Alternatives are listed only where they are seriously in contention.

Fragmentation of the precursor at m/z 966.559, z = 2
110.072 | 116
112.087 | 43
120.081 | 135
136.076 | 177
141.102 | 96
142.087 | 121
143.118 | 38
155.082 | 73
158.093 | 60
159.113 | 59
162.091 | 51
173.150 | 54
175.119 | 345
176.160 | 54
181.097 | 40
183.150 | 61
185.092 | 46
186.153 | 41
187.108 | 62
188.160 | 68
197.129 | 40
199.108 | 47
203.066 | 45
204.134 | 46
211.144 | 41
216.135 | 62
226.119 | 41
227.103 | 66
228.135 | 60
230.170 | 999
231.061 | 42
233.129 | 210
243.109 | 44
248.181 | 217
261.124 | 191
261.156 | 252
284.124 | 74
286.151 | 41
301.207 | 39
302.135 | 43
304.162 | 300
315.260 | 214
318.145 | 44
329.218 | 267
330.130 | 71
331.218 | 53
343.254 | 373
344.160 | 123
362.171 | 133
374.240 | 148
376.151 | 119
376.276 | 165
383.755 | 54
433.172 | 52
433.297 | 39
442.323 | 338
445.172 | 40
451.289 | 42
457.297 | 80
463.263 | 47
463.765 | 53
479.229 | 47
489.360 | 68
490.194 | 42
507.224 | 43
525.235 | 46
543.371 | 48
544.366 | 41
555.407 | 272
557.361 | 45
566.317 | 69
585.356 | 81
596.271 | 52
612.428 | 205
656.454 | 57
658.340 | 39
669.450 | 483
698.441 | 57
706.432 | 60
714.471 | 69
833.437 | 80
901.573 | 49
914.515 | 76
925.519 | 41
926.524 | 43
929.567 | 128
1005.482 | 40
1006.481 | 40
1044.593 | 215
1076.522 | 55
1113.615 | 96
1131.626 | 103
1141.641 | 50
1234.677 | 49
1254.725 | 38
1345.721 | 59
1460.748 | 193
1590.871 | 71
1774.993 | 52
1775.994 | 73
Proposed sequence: [TMT6plex]-INQLSELNLVYLQR (confident)
PTMs: a TMT 6/10/11-plex tag on the N-terminus; Molecular formula: C84[13C]4H147N22[15N]O25; Matched intensity: 26%; Backbone bonds with an ion: 8 of 13; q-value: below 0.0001; Protein: Heat shock protein DnaJ-like (Synpcc7942_0812, Q31Q25); Protein positions: 144-157; Taxon: Synechococcus elongatus; Observed mass: 1931.103 Da
Peaks accounted for:
intact tag 230.170
b1 343.254
y1 175.119
a1 315.260
imm Y 136.076
b3 585.356
b2 457.297
b6 914.515
y1-NH3 158.093
b4 698.441
b8 1141.641
y10 1234.677
a3 557.361
imm R-NH3 112.087
y2-NH3 286.151
b9 1254.725

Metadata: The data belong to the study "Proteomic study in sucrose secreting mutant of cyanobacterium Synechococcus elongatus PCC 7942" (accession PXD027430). The biological source of the sample is Synechococcus elongatus PCC 7942 = FACHB-805. Experimental condition: strain: PCC 7942. The protease used was trypsin. Analysis was carried out on Q Exactive HF.